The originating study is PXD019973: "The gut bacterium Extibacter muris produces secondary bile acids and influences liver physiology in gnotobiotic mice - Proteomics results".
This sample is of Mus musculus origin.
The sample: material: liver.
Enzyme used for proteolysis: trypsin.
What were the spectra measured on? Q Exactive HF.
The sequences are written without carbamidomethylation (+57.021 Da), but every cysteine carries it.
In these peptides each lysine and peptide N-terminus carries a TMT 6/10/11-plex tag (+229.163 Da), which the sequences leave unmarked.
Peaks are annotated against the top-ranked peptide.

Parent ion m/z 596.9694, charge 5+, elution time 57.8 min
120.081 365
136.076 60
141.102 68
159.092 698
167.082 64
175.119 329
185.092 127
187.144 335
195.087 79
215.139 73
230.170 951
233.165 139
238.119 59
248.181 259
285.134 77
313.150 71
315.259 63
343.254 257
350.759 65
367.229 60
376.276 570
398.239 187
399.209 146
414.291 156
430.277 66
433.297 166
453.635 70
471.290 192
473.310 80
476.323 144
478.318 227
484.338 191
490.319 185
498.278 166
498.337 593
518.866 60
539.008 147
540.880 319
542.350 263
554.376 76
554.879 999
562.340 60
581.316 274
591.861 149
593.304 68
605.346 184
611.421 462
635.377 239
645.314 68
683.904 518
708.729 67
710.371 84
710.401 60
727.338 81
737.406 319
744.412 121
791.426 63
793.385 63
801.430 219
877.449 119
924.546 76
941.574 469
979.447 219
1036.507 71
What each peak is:
m/z 175.119: y1 +R
m/z 941.574: y6
m/z 471.290: y6++
m/z 591.861: y9++ +AGL
m/z 635.377: y10++ +S
m/z 683.904: y11++ +P
m/z 343.254: b1 +L
m/z 350.759: b2++ +K
m/z 498.337: b5++ +PPT
m/z 554.879: b6++ +L
m/z 611.421: b7++ +I
m/z 453.635: b8+++ +H
m/z 539.008: b11+++ +GQA
m/z 924.546: y6-NH3
m/z 315.259: a1
m/z 313.150: internal PSQ
m/z 230.170: intact tag
Ranked matches:
#1 LKPPTLIHGQAPSAGLPSQKPR (confidence 99%)
Modifications: only the fixed ones; Monoisotopic mass: 2979.7954 Da; Explained intensity: 43%; Bonds covered: 11 of 21; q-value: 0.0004; From protein: Ran-binding protein 3 (Ranbp3, Q9CT10); Measured neutral mass: 2979.811 Da; Residues the ladder does not order: P3-T5, G9-A11, A14-L16, P17-P21